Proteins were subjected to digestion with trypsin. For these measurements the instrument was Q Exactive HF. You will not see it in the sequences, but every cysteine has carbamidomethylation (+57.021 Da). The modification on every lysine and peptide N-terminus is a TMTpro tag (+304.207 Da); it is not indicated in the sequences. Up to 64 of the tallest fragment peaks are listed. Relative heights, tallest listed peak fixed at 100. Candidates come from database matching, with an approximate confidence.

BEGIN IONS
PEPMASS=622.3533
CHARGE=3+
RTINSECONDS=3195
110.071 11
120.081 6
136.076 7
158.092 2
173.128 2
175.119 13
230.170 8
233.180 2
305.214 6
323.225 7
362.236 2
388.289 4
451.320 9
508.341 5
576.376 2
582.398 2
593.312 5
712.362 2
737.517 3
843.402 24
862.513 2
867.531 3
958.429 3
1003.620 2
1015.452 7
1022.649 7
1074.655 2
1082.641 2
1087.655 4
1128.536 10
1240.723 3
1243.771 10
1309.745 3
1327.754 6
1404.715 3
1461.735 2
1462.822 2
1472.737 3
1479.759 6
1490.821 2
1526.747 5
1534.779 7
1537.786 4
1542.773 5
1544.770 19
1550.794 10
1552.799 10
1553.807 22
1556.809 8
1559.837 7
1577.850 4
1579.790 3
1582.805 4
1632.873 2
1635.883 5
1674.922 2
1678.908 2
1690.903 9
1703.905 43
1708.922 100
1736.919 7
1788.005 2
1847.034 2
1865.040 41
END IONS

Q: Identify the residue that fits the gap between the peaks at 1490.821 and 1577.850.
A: A difference of 87.029 is observed; it matches serine (S), residue mass 87.032.

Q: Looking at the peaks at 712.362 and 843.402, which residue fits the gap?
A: Observed difference: 131.040. Matching residue: methionine (M). Residue mass: 131.040.

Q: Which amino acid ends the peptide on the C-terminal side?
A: Arginine (R).

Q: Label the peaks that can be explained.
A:
* 175.119 = y1+ +R
* 712.362 = y6+
* 843.402 = y7+ +M
* 958.429 = y8+ +D
* 1015.452 = y9+ +G
* 1128.536 = y10+ +L
* 737.517 = b1+ +K
* 1022.649 = b4+ +LGD
* 1240.723 = b6+ +MS
* 1327.754 = b7+ +S
* 1490.821 = b8+ +Y
* 1577.850 = b9+ +S
* 158.092 = y1-NH3+
* 1309.745 = b7-H2O+
* 1559.837 = b9-H2O+
* 1462.822 = a8+
* 1865.040 = parent+
* 136.076 = Y immonium
* 305.214 = whole tag

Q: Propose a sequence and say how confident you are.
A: KLGDMSSYSIR (secure)

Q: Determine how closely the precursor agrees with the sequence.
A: Computed m/z 622.3531, giving +0.4 ppm error.

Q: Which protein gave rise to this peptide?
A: Tumor protein D54 (Tpd52l2, Q6PCT3), residues 154 to 164.